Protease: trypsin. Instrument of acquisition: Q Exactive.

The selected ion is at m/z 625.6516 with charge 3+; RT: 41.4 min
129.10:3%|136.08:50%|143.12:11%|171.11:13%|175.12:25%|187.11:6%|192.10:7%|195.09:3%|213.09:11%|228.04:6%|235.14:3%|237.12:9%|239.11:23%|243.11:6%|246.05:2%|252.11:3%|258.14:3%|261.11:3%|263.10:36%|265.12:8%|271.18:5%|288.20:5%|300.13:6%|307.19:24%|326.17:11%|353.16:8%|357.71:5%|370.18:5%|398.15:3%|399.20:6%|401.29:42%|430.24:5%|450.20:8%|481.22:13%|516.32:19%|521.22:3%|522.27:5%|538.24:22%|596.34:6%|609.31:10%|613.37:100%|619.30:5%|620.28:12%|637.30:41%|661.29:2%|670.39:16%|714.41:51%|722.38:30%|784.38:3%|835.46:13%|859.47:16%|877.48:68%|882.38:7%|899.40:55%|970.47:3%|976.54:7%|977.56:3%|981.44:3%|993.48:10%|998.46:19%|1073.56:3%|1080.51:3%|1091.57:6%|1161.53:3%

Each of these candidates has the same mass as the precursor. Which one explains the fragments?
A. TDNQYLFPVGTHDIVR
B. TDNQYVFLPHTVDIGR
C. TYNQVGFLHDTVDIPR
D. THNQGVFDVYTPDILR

D, THNQGVFDVYTPDILR. Matches (b and y ions) = 1 for A, 1 for B, 2 for C and 21 for D.

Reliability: confident
Matched peaks:
136.08 → Y immonium
175.12 → y1
213.09 → int(PD)
237.12 → int(YT-CO)
239.11 → b2
243.11 → int(NQ)
252.11 → int(HN)
261.11 → b5-NH3^2
263.10 → int(FD)
265.12 → int(YT)
271.18 → y2-NH3
288.20 → y2
300.13 → int(NQG)
307.19 → y5^2
326.17 → int(PDI)
353.16 → b3
357.71 → y6^2
399.20 → int(NQGV)
401.29 → y3
430.24 → y7-H2O^2
450.20 → b8^2
481.22 → b4
516.32 → y4
521.22 → b5-NH3
538.24 → b5
596.34 → y5-NH3
609.31 → a6
613.37 → y5
619.30 → b6-H2O
620.28 → b6-NH3
637.30 → b6
714.41 → y6
784.38 → b7
859.47 → y7-H2O
877.48 → y7
882.38 → b8-NH3
899.40 → b8
970.47 → a9
976.54 → y8
981.44 → b9-NH3
998.46 → b9
1073.56 → y9-H2O
1091.57 → y9
1161.53 → b10